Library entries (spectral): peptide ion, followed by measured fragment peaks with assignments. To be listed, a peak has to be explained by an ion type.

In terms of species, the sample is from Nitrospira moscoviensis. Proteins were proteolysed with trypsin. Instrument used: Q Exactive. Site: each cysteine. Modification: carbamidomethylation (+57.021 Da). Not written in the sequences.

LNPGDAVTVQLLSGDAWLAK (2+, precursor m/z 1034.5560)
147.1120 20 y1
155.0803 26 internal PG
159.0905 27 W immonium
200.1385 19 a2
218.1489 28 y2
228.1341 32 b2
270.1068 100 internal PGD
331.2325 28 y3
341.1436 83 internal PGDA
440.2117 57 internal PGDAV
517.3121 22 y4
588.3525 31 y5
650.3076 14 b7-NH3
750.3754 13 b8-H2O
760.3954 18 y7
768.3895 22 b8
847.4293 42 y8
960.5080 32 y9
1073.5942 30 y10
1184.6316 26 y11-NH3
1201.6442 30 y11
1300.7222 28 y12
1401.7722 51 y13
Probability correct: 0.99

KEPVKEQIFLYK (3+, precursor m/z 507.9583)
120.0803 14 F immonium
129.1018 100 y1-H2O
130.0858 18 y1-NH3
136.0751 26 Y immonium
147.1121 22 y1
169.1328 23 internal PV-CO
197.1276 6 internal PV
228.1701 2 internal VK
233.1628 3 internal IF-CO
240.1329 16 b2-H2O
241.1167 5 b2-NH3
258.1438 5 b2
261.1580 7 internal IF
292.1621 3 y2-H2O
310.1740 17 y2
325.2232 3 internal PVK
423.2559 3 y3
436.2531 3 b4-H2O
454.2618 5 b4
534.8036 5 y8²⁺
570.3264 7 y4
632.8643 5 y10²⁺
683.4031 3 y5
688.3763 3 b11²⁺
695.4062 2 internal PVKEQI
794.4442 3 y6-NH3
922.4959 2 y7-H2O
940.5132 7 y7
1068.6012 7 y8
Probability correct: 0.99